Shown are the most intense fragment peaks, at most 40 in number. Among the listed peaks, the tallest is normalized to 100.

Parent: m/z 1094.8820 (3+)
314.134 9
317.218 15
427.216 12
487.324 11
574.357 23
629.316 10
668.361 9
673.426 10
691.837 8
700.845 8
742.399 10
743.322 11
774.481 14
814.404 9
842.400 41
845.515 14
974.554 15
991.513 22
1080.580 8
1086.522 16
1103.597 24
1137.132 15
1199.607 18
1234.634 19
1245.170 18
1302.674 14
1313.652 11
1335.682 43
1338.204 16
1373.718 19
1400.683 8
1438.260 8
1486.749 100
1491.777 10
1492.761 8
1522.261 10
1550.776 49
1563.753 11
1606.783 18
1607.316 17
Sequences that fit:
#1 NEDIDRVPFLNSYIDGVTMEEATVSGILGK (confidence 0.99)
Modified residues: none; Calculated monoisotopic mass: 3281.6126 Da; Share of listed intensity explained: 46%; Backbone bonds with an ion: 17 of 29; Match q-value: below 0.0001; Protein match: Zinc finger CCCH-type antiviral protein 1 (Zc3hav1, Q3UPF5); Measured neutral mass: 3281.624 Da; Order taken from the database: N1-V7, P8-F9, I14-D15, G16-V17, G26-I27, L28-K30
Identified fragments:
314.134 9 unassigned
317.218 15 y3
427.216 12 unassigned
487.324 11 y5
574.357 23 y6
629.316 10 unassigned
668.361 9 unassigned
673.426 10 y7
691.837 8 b12-H2O^2
700.845 8 b12^2
742.399 10 unassigned
743.322 11 unassigned
774.481 14 y8
814.404 9 a7
842.400 41 b7
845.515 14 y9
974.554 15 y10
991.513 22 unassigned
1080.580 8 unassigned
1086.522 16 b9
1103.597 24 y11
1137.132 15 unassigned
1199.607 18 b10
1234.634 19 y12
1245.170 18 unassigned
1302.674 14 unassigned
1313.652 11 b11
1335.682 43 y13
1338.204 16 unassigned
1373.718 19 unassigned
1400.683 8 b12
1438.260 8 unassigned
1486.749 100 unassigned
1491.777 10 y15
1492.761 8 unassigned
1522.261 10 unassigned
1550.776 49 unassigned
1563.753 11 b13
1606.783 18 unassigned
1607.316 17 unassigned

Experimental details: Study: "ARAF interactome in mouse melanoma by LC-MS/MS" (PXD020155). The biological source of the sample is Mus musculus. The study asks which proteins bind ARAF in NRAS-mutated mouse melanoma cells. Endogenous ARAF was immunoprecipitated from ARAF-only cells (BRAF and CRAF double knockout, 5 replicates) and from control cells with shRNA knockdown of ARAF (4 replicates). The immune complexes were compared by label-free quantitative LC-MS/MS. Recorded for this sample: strain: NRAS-mutated mouse melanoma cells; material: cultured melanoma cells; medium: HAM F-12 with 10% fetal bovine serum; extract: anti-ARAF immunoprecipitation, on-bead tryptic digest. Digest: trypsin. How were the spectra acquired? On Q Exactive HF-X, using HCD.